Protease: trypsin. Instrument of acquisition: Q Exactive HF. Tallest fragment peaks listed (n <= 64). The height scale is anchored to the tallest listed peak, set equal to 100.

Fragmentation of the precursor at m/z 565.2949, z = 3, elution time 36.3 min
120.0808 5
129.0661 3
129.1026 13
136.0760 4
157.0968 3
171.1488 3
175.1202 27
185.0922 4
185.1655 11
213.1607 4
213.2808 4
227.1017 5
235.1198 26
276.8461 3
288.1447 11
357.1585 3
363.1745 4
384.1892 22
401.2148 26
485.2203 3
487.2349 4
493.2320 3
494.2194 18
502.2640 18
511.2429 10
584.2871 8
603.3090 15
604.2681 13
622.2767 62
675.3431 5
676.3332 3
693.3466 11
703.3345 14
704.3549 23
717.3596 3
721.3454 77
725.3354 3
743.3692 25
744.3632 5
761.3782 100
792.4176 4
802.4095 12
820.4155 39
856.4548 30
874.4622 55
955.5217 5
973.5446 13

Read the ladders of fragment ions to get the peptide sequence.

The precursor is at m/z 565.2949, its charge is 3+, and its neutral mass is 1692.863 Da.

y series, C-terminal end first, starting from the mass of water plus a proton (19.018):
y1 175.1202: +156.1024 = R
y3 401.2148: +226.0946 = a gap (could be E + P, in either order)
y4 502.2640: +101.0492 = T
y5 603.3090: +101.0450 = T
y6 704.3549: +101.0459 = T
y7 761.3782: +57.0233 = G
y8 874.4622: +113.0840 = L/I
y9 973.5446: +99.0824 = V
MH+ - last y ion: 720.33 = an unresolved gap

b series read N-terminus first; origin at a proton (1.007):
b2 235.1198: +234.1125 = a gap (could be A + Y, or F + S, or H + P, in either order)
b ion 363.1745: +128.0547 = a gap (could be Q, or A + G, in either order)
b ion 494.2194: +131.0449 = M
b ion 622.2767: +128.0573 = Q
b ion 721.3454: +99.0687 = V
b ion 820.4155: +99.0701 = V

Putting the steps together: <gap 234.1125><gap 128.0547>MQVVLGTTT<gap 226.0946>R. This is not a full sequence. L = Leu or Ile.

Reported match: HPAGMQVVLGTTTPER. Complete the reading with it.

Gap 234.1125 -> HP (234.112)
Gap 128.0547 -> AG (128.059)
Gap 226.0946 -> PE (226.095)
Peptide mass: 1692.862 Da (calculated).

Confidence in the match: high, 99%
What each peak is: 129.0661 -> internal-AG, 175.1202 -> y1, 185.1655 -> internal-VL-CO, 213.1607 -> internal-VL, 227.1017 -> internal-PE, 235.1198 -> b2, 288.1447 -> b3-H2O, 357.1585 -> internal-PAGM, 363.1745 -> b4, 384.1892 -> y3-NH3, 401.2148 -> y3, 485.2203 -> internal-PAGMQ, 494.2194 -> b5, 502.2640 -> y4, 584.2871 -> internal-PAGMQV, 603.3090 -> y5, 604.2681 -> b6-H2O, 622.2767 -> b6, 693.3466 -> a7, 703.3345 -> b7-H2O, 704.3549 -> y6, 721.3454 -> b7, 743.3692 -> y7-H2O, 761.3782 -> y7, 792.4176 -> a8, 802.4095 -> b8-H2O, 820.4155 -> b8, 856.4548 -> y8-H2O, 874.4622 -> y8, 955.5217 -> y9-H2O, 973.5446 -> y9